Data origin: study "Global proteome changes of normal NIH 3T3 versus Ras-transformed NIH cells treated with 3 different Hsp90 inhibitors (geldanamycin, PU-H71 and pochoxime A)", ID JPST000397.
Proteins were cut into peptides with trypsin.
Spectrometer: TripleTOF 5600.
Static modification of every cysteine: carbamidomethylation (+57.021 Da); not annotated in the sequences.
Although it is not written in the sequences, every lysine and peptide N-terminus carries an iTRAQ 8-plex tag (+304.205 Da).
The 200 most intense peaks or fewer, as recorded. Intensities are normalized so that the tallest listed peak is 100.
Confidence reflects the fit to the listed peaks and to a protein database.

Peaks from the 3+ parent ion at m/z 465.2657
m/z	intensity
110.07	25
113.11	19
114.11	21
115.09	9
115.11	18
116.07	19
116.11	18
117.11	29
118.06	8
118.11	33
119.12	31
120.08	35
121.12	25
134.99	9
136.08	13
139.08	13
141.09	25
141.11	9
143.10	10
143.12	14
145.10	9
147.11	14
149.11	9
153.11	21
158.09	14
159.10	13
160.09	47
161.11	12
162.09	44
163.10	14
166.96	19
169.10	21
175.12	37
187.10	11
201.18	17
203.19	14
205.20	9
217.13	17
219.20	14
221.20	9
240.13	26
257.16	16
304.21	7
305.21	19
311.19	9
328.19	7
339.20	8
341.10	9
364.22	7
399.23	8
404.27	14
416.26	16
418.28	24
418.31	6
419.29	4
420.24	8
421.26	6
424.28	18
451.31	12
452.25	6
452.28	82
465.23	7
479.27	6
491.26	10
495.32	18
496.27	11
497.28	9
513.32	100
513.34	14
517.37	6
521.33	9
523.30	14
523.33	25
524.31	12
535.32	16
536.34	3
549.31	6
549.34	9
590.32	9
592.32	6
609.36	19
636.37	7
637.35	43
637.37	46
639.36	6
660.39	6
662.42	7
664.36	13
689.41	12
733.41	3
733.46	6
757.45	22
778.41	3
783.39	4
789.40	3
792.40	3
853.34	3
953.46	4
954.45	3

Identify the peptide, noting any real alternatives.
- FANPFPAAVR (99%)

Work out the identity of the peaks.
113.11 tag reporter | 114.11 tag reporter | 115.11 tag reporter | 116.11 tag reporter | 117.11 tag reporter | 118.11 tag reporter | 119.12 tag reporter | 121.12 tag reporter | 175.12 y1 | 240.13 internal-PAA | 257.16 y5²⁺ | 305.21 whole tag | 339.20 internal-PAAV | 399.23 y4-NH3 | 416.26 y4 | 424.28 a1 | 452.28 b1 | 495.32 a2 | 513.32 y5 | 523.33 b2 | 609.36 a3 | 637.37 b3 | 660.39 y6 | 757.45 y7

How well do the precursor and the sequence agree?
By calculation the m/z is 465.2680, which means an error of -4.9 ppm.